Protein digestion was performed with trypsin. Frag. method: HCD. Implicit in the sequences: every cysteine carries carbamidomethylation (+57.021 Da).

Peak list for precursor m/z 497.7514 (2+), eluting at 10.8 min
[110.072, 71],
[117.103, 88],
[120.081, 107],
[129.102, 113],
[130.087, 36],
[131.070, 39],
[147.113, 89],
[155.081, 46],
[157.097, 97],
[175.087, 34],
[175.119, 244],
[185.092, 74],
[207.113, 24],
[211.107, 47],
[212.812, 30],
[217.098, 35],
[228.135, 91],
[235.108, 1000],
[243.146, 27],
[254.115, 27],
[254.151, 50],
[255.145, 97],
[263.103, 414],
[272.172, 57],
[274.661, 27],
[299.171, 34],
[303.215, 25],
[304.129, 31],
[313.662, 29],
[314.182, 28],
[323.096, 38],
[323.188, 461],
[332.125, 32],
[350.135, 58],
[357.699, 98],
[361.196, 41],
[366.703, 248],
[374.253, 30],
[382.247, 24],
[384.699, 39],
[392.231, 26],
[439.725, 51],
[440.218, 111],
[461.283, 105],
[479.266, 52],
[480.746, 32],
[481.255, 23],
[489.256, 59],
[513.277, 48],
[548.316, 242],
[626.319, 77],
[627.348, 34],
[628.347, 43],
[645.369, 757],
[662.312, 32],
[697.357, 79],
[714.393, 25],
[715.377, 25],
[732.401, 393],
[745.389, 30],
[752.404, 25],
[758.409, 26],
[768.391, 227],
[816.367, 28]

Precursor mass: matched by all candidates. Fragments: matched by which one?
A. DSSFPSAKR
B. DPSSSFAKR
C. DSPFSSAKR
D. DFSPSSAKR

The answer is D, DFSPSSAKR. b and y ions that find a matching peak: 4 for A, 3 for B, 6 for C and 12 for D.

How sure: confident
Labelled peaks:
m/z 120.081: imm F
m/z 157.097: internal SP-CO
m/z 175.119: y1
m/z 185.092: internal SP
m/z 235.108: a2
m/z 263.103: b2
m/z 274.661: y5^2
m/z 303.215: y2
m/z 314.182: y6-H2O^2
m/z 323.188: y6^2
m/z 332.125: b3-H2O
m/z 350.135: b3
m/z 357.699: y7-H2O^2
m/z 366.703: y7^2
m/z 374.253: y3
m/z 461.283: y4
m/z 548.316: y5
m/z 628.347: y6-NH3
m/z 645.369: y6
m/z 714.393: y7-H2O
m/z 715.377: y7-NH3
m/z 732.401: y7